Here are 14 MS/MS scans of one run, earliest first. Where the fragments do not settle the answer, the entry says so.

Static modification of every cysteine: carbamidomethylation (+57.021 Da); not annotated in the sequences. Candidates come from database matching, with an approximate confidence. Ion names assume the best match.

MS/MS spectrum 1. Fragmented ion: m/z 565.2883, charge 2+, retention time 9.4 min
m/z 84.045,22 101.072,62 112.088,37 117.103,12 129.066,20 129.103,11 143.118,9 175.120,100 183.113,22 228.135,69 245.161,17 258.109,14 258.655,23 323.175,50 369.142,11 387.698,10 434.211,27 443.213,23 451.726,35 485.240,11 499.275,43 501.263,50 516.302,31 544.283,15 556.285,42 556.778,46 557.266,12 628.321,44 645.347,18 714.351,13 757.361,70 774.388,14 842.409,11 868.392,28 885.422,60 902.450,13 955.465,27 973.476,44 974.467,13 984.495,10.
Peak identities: 175.120 (y1); 516.302 (y4); 645.347 (y5); 323.175 (y5(2+)); 774.388 (y6); 387.698 (y6(2+)); 902.450 (y7); 451.726 (y7(2+)); 501.263 (y8(2+)); 129.066 (b2); 228.135 (b3); 485.240 (b5); 955.465 (b9); 499.275 (y4-17); 628.321 (y5-17); 757.361 (y6-17); 885.422 (y7-17); 443.213 (y7-17(2+)); 984.495 (y8-17); 101.072 (a2); 556.285 (parent-18(2+)); 556.778 (parent-17(2+)); 258.109 (internal QE); 84.045 (imm E-18); 112.088 (imm R-17)
Best match: GAVQEEGQRR
P(correct): 99%
Not ruled out: nothing close
Bonds covered: 6 of 9
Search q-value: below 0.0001
Source protein: HMG box domain-containing protein (FUG_LOCUS541891, A0A2H3HND9)

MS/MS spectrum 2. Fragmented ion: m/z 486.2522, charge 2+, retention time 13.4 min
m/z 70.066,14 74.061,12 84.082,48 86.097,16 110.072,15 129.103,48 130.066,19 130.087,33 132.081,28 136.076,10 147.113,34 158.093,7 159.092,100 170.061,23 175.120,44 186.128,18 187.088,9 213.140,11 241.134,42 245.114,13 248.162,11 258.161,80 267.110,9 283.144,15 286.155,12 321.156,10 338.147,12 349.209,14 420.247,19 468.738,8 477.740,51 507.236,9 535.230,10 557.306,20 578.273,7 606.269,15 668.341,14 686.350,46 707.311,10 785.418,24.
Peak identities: 147.113 (y1); 248.162 (y2); 349.209 (y3); 420.247 (y4); 557.306 (y5); 686.350 (y6); 785.418 (y7); 286.155 (b2); 129.103 (y1-18); 130.087 (y1-17); 668.341 (y6-18); 258.161 (a2); 477.740 (parent-17(2+)); 267.110 (internal EH); 338.147 (internal EHA); 74.061 (imm T); 84.082 (imm K-17); 110.072 (imm H); 159.092 (imm W)
Best match: WVEHATTK
P(correct): 99%
Not ruled out: nothing close
Bonds covered: 7 of 7
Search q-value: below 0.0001
Source protein: Mitochondrial genome maintenance protein MGM101 (FUG_LOCUS839, A0A4U9F0P9)

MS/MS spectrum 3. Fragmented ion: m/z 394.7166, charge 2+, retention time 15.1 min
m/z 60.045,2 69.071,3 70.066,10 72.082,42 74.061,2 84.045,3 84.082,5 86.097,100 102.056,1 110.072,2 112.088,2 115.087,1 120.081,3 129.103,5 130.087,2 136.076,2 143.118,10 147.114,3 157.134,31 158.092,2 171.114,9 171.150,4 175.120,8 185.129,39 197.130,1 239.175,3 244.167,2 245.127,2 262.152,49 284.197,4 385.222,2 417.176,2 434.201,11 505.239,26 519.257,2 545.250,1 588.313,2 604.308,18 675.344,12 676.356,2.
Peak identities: 175.120 (y1); 262.152 (y2); 505.239 (y5); 604.308 (y6); 185.129 (b2); 284.197 (b3); 158.092 (y1-17); 245.127 (y2-17); 157.134 (a2); 60.045 (imm S); 72.082 (imm V); 86.097 (imm L/I); 112.088 (imm R-17)
Best match: AIVGDASR
P(correct): 60%
Not ruled out: nothing close

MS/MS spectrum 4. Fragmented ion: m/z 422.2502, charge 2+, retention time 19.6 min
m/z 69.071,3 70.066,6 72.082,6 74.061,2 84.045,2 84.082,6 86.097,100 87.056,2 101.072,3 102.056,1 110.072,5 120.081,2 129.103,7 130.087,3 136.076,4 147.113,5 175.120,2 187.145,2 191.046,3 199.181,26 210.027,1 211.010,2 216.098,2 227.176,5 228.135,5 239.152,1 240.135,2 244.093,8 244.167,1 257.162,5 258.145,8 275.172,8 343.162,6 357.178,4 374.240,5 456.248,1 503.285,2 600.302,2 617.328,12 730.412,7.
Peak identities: 147.113 (y1); 275.172 (y2); 374.240 (y3); 503.285 (y4); 617.328 (y5); 730.412 (y6); 227.176 (b2); 129.103 (y1-18); 130.087 (y1-17); 257.162 (y2-18); 258.145 (y2-17); 600.302 (y5-17); 199.181 (a2); 216.098 (internal NE-28); 228.135 (internal LN); 244.093 (internal NE); 343.162 (internal NEV); 357.178 (internal LNE); 456.248 (internal LNEV); 72.082 (imm V); 84.045 (imm E-18); 84.082 (imm K-17); 86.097 (imm L/I); 87.056 (imm N); 101.072 (imm Q); 102.056 (imm E)
Best match: ILNEVQK
P(correct): 99%
Not ruled out: nothing close
Bonds covered: 6 of 6
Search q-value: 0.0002
Source protein: Peptidase M24 domain-containing protein (FUG_LOCUS245033, A0A2H3FHM6)

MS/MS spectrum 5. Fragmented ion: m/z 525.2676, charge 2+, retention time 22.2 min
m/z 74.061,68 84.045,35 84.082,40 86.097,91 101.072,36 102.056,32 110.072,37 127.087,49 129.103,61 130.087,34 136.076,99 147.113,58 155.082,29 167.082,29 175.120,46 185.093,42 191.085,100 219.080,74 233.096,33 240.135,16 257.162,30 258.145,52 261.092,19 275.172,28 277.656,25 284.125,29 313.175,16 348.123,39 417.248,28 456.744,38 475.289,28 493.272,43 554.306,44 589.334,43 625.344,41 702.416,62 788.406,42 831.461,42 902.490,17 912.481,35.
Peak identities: 147.113 (y1); 275.172 (y2); 475.289 (y4); 589.334 (y5); 702.416 (y6); 831.461 (y7); 902.490 (y8); 219.080 (b2); 348.123 (b3); 129.103 (y1-18); 130.087 (y1-17); 257.162 (y2-18); 258.145 (y2-17); 155.082 (b2-64); 284.125 (b3-64); 191.085 (a2); 493.272 (parent-64(2+)); 84.045 (imm E-18); 84.082 (imm K-17); 86.097 (imm L/I); 101.072 (imm Q); 102.056 (imm E)
Best match: M[Oxidation]AELNSLQK
P(correct): 99%
Not ruled out: nothing close
Bonds covered: 7 of 8
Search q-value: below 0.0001
Source protein: Phosducin domain-containing protein (FUG_LOCUS72985, A0A2H3GGY0)

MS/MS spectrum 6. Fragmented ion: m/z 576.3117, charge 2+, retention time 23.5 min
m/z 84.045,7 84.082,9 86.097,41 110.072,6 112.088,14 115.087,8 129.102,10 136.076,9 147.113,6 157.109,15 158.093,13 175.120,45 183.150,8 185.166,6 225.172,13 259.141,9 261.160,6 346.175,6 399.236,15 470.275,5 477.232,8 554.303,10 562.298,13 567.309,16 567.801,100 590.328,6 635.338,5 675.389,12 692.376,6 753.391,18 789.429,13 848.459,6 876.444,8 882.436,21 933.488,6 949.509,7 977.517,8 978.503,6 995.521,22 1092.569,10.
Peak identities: 175.120 (y1); 590.328 (y5); 753.391 (y6); 882.436 (y7); 995.521 (y8); 399.236 (b3); 562.298 (b4); 675.389 (b5); 789.429 (b6); 977.517 (b8); 157.109 (y1-18); 158.093 (y1-17); 259.141 (y2-17); 346.175 (y3-17); 978.503 (y8-17); 949.509 (a8); 567.309 (parent-18(2+)); 567.801 (parent-17(2+)); 84.045 (imm E-18); 86.097 (imm L/I); 112.088 (imm R-17); 136.076 (imm Y)
Best match: RLEYLNSTR
P(correct): 99%
Not ruled out: nothing close
Bonds covered: 7 of 8
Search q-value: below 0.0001

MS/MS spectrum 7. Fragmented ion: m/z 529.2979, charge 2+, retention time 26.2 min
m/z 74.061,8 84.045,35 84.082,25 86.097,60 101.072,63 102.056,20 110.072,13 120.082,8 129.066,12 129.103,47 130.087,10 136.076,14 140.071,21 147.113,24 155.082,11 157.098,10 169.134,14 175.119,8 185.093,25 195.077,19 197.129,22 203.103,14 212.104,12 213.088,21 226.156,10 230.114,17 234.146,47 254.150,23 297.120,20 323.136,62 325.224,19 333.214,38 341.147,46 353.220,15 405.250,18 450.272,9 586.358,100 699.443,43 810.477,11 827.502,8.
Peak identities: 147.113 (y1); 234.146 (y2); 333.214 (y3); 586.358 (y6); 699.443 (y7); 827.502 (y8); 129.103 (y1-18); 130.087 (y1-17); 810.477 (y8-17); 405.250 (y8-18(2+)); 213.088 (b2-18); 341.147 (b3-18); 102.056 (a1); 203.103 (a2); 155.082 (internal GP); 169.134 (internal PV-28); 197.129 (internal PV); 212.104 (internal TQ-18); 230.114 (internal TQ); 254.150 (internal GPV); 353.220 (internal GPVV); 74.061 (imm T); 84.045 (imm E-18); 84.082 (imm K-17); 86.097 (imm L/I); 101.072 (imm Q)
Best match: ETQIGPVVSK
P(correct): 99%
Not ruled out: nothing close
Bonds covered: 6 of 9
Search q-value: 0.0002
Source protein: aldehyde dehydrogenase (NAD(+)) (FUG_LOCUS462785, A0A2H3FID9)

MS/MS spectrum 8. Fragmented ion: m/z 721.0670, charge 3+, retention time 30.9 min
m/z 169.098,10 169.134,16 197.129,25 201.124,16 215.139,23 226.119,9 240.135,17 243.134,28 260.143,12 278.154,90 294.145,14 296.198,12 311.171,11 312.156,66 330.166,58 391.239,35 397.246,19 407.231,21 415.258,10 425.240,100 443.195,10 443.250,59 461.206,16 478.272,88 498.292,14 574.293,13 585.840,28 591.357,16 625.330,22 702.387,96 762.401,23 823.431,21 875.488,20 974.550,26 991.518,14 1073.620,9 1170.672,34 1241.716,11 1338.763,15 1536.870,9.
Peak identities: 762.401 (y6); 875.488 (y7); 974.550 (y8); 1073.620 (y9); 1170.672 (y10); 585.840 (y10(2+)); 1241.716 (y11); 1338.763 (y12); 1536.870 (y14); 625.330 (b7); 823.431 (b9); 991.518 (b11); 240.135 (internal PAA); 296.198 (internal PVV); 311.171 (internal PAAA); 443.250 (internal VLTE)
Best match: ADKPAAAPTPAPVVLTEEQKK
P(correct): 90%
Not ruled out: nothing close
Bonds covered: 8 of 20
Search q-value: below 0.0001
Source protein: RING-CH-type domain-containing protein (MDCFG202_LOCUS389565, A0A9N8WV03)

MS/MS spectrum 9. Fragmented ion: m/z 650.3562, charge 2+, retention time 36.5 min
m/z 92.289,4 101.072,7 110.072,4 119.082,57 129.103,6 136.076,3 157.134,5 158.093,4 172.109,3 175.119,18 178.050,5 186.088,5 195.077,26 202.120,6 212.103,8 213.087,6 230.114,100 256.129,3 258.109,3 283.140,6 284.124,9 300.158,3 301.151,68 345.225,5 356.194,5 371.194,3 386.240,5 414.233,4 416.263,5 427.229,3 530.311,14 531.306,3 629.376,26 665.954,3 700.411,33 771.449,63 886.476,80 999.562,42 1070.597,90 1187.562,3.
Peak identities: 175.119 (y1); 345.225 (y3); 416.263 (y4); 530.311 (y5); 629.376 (y6); 700.411 (y7); 771.449 (y8); 886.476 (y9); 999.562 (y10); 1070.597 (y11); 230.114 (b2); 301.151 (b3); 414.233 (b4); 158.093 (y1-17); 212.103 (b2-18); 213.087 (b2-17); 283.140 (b3-18); 284.124 (b3-17); 202.120 (a2); 386.240 (a4); 186.088 (internal NA); 258.109 (internal DAA); 300.158 (internal ALD); 356.194 (internal AAVN); 371.194 (internal ALDA); 101.072 (imm Q)
Best match: TQALDAAVNAAVR
P(correct): 99%
Not ruled out: nothing close
Bonds covered: 10 of 12
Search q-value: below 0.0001
Source protein: Uncharacterized protein (FUG_LOCUS431538, A0A2H3GH60)

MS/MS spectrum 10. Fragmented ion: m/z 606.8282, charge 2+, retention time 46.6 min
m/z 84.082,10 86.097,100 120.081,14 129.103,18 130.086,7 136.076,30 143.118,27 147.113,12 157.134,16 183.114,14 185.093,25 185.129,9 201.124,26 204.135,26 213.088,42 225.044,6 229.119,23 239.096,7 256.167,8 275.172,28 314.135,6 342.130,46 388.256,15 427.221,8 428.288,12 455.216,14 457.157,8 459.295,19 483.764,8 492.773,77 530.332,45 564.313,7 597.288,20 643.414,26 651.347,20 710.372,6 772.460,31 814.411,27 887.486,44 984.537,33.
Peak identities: 147.113 (y1); 204.135 (y2); 275.172 (y3); 388.256 (y4); 459.295 (y5); 530.332 (y6); 643.414 (y7); 772.460 (y8); 887.486 (y9); 984.537 (y10); 492.773 (y10(2+)); 229.119 (b2); 129.103 (y1-18); 130.086 (y1-17); 483.764 (y10-18(2+)); 201.124 (a2); 157.134 (internal IA-28); 185.093 (internal DP-28); 185.129 (internal IA); 213.088 (internal DP); 256.167 (internal IAA); 342.130 (internal PDE); 455.216 (internal PDEI); 457.157 (internal DPDE); 597.288 (internal PDEIAA); 84.082 (imm K-17); 86.097 (imm L/I)
Best match: IDPDEIAALAGK
P(correct): 99%
Not ruled out: nothing close
Bonds covered: 10 of 11
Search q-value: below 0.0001

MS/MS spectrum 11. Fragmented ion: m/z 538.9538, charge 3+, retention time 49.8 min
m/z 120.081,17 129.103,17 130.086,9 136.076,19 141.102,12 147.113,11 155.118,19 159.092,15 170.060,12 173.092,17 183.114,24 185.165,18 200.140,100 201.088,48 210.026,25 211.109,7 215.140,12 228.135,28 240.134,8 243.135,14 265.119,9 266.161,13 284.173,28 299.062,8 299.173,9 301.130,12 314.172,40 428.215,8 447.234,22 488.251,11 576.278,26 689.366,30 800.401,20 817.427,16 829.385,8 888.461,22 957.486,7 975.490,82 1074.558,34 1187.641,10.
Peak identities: 147.113 (y1); 284.173 (y2); 447.234 (y3); 576.278 (y4); 689.366 (y5); 817.427 (y6); 888.461 (y7); 975.490 (y8); 488.251 (y8(2+)); 1074.558 (y9); 1187.641 (y10); 228.135 (b2); 299.173 (b3); 428.215 (b4); 129.103 (y1-18); 130.086 (y1-17); 266.161 (y2-18); 800.401 (y6-17); 957.486 (y8-18); 211.109 (b2-17); 200.140 (a2); 173.092 (internal AE-28); 201.088 (internal AE); 215.140 (internal EL-28); 243.135 (internal EL); 301.130 (internal YH); 314.172 (internal LAE); 136.076 (imm Y)
Best match: NLAELVSAQIEYHK
P(correct): 99%
Not ruled out: nothing close
Bonds covered: 12 of 13
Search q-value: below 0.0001
Source protein: BAR domain-containing protein (FUG_LOCUS511941, A0A679NUG2)

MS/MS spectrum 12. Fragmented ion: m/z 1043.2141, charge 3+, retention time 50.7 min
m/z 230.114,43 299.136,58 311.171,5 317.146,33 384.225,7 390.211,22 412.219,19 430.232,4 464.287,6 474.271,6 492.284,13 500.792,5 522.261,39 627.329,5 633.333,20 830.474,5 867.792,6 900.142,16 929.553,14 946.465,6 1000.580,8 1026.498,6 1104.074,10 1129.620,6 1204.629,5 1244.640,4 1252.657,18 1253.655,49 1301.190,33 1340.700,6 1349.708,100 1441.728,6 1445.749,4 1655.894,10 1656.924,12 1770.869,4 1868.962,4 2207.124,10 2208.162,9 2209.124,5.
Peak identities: 390.211 (y3); 633.333 (y5); 946.465 (y8); 522.261 (y9(2+)); 1253.655 (y11); 627.329 (y11(2+)); 1441.728 (y13); 2207.124 (y20); 1104.074 (y20(2+)); 1252.657 (y23(2+)); 1301.190 (y24(2+)); 1349.708 (y25(2+)); 230.114 (b2); 317.146 (b3); 430.232 (b4); 1340.700 (y25-18(2+)); 299.136 (b3-18); 412.219 (b4-18); 492.284 (internal PPPSL)
Best match: TQSLPPPSLPQLVAEQSTPIPPTDKDSQR
P(correct): 90%
Not ruled out: nothing close
Bonds covered: 12 of 28
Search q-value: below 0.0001
Source protein: Uncharacterized protein (FUG_LOCUS350141, A0A2H3FU98)

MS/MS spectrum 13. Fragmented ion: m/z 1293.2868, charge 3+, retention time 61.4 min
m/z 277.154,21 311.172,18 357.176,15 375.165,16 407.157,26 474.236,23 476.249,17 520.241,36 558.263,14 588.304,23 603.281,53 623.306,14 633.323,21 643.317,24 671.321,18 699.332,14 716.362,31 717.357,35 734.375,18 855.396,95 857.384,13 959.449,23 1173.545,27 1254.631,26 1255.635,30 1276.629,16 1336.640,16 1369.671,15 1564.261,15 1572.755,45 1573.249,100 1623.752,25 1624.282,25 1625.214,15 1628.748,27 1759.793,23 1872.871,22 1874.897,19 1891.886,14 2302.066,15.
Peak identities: 643.317 (y5); 855.396 (y7); 1254.631 (y11); 1369.671 (y12); 1628.748 (y15); 1759.793 (y16); 1872.871 (y17); 1572.755 (y29(2+)); 277.154 (b2); 520.241 (b4); 633.323 (b5); 734.375 (b6); 1336.640 (b12); 716.362 (b6-18); 717.357 (b6-17); 357.176 (internal ENL); 375.165 (internal PGGY); 407.157 (internal YEN); 474.236 (internal PGGYV); 603.281 (internal PGGYVE); 1255.635 (y11 13C); 1573.249 (y29(2+) 13C)
Best match: IYENLTPGGYVELQDVDVIMGSDDGTLKPDTTMYK
P(correct): 90%
Not ruled out: nothing close
Bonds covered: 12 of 34
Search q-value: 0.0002
Source protein: Methyltransferase (FUG_LOCUS202887, A0A4E9DI74)

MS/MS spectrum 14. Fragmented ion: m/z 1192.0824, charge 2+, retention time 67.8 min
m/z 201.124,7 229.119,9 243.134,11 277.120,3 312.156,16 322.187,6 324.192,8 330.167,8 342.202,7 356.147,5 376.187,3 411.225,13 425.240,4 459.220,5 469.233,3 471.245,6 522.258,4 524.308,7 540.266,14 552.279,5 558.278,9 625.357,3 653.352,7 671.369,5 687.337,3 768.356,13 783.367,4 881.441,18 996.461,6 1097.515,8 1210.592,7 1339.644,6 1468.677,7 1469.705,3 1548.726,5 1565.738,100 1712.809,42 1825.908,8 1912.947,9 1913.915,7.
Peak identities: 322.187 (y2); 552.279 (y4); 768.356 (y6); 881.441 (y7); 996.461 (y8); 1097.515 (y9); 1210.592 (y10); 1339.644 (y11); 1468.677 (y12); 1565.738 (y13); 783.367 (y13(2+)); 1712.809 (y14); 1825.908 (y15); 1912.947 (y16); 229.119 (b2); 342.202 (b3); 471.245 (b4); 558.278 (b5); 671.369 (b6); 1548.726 (y13-17); 324.192 (b3-18); 540.266 (b5-18); 653.352 (b6-18); 201.124 (a2); 243.134 (internal LE); 277.120 (internal EF); 312.156 (internal LES-18); 330.167 (internal LES); 356.147 (internal PEE); 469.233 (internal PEEI)
Best match: EVLESIFPEEITDISETEFR
P(correct): 99%
Not ruled out: nothing close
Bonds covered: 15 of 19
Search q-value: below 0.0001
Source protein: RWD domain-containing protein (FUG_LOCUS257748, A0A2H3FTN2)

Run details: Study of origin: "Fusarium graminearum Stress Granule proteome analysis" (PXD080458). Sampled organism(s): Fusarium graminearum. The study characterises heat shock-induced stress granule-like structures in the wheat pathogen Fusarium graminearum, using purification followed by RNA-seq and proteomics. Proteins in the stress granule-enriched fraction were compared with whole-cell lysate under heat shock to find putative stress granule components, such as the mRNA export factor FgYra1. The sample: extract: stress granule-enriched fraction. Proteolysis: trypsin. Recorded on Q Exactive.